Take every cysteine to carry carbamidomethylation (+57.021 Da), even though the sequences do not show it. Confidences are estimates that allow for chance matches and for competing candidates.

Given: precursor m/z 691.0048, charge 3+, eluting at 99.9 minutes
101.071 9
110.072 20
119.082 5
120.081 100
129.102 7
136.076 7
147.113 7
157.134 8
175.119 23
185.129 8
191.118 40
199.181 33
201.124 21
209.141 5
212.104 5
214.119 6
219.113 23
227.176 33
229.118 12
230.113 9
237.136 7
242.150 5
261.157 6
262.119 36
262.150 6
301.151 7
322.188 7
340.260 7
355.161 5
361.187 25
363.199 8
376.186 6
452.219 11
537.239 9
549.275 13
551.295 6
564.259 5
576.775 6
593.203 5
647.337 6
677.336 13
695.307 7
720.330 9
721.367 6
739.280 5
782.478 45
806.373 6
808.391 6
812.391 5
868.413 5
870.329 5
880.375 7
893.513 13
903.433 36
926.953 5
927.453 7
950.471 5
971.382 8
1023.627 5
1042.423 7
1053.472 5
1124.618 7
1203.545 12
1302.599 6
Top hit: FATQAIHVGQDPEQWTSR
Match probability: 99%
PTMs: none; Monoisotopic mass: 2069.9919 Da; Cleavages seen: 12 of 17; Protein match: Cystathionine gamma-lyase (CTH, P32929); Protein positions: 18-35; Residues whose order the peaks leave open: F1-A2, T3-Q4, A5-I6, G9-D11
Peak annotations: 101.071 Imm-Q; 110.072 Imm-H; 120.081 Imm-F; 157.134 int. AI-CO; 175.119 y1; 185.129 int. AI; 191.118 a2; 209.141 int. HV-CO; 212.104 int. TQ-H2O; 219.113 b2; 230.113 int. TQ; 237.136 int. HV; 262.150 y2; 301.151 int. ATQ; 322.188 int. AIH; 355.161 int. PEQ; 363.199 y3; 452.219 y7++; 549.275 y4; 677.336 y5; 720.330 y12++; 806.373 y6; 812.391 y14++; 903.433 y7; 926.953 y16++; 927.453 y16++ 13C; 1203.545 y10; 1302.599 y11

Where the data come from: Source organism: Homo sapiens. The sample: method: Q Exactive, LC-MS/MS. The data were collected using HCD fragmentation.